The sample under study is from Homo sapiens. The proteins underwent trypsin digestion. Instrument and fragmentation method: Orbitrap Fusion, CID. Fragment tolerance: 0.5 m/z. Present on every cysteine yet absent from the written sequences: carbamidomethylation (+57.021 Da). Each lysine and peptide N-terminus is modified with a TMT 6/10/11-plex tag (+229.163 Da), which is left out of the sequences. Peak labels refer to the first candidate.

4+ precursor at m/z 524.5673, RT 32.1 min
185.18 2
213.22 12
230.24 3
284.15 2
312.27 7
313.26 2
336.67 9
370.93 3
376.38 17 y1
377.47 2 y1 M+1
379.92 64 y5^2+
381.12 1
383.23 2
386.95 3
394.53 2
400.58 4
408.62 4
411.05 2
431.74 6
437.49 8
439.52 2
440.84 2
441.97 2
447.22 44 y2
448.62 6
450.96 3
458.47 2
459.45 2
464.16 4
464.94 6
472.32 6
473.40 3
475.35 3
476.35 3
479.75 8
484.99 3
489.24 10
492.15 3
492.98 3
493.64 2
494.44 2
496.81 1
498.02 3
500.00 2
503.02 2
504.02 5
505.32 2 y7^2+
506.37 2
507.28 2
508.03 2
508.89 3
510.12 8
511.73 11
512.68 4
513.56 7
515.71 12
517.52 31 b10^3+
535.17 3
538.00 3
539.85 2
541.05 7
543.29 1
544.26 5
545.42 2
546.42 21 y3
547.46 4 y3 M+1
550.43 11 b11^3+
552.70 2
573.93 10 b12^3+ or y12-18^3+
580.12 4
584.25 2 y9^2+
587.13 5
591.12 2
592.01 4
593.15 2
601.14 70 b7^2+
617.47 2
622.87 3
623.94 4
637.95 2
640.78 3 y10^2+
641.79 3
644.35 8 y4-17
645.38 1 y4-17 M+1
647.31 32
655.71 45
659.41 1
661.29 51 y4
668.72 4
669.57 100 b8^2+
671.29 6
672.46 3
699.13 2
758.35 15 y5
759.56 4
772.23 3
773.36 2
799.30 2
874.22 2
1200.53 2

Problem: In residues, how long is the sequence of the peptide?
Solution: 13 residues.

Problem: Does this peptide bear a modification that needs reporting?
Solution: Negative.

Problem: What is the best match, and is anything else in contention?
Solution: EKVLGTNHPDVAK (0.99)

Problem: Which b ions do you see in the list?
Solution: b7, b8, b10 and b11.

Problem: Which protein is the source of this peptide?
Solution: Kinesin light chain 4 (KLC4, Q9NSK0), residues 326 to 338.

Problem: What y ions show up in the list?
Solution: y1, y2, y3, y4, y5, y7, y9 and y10.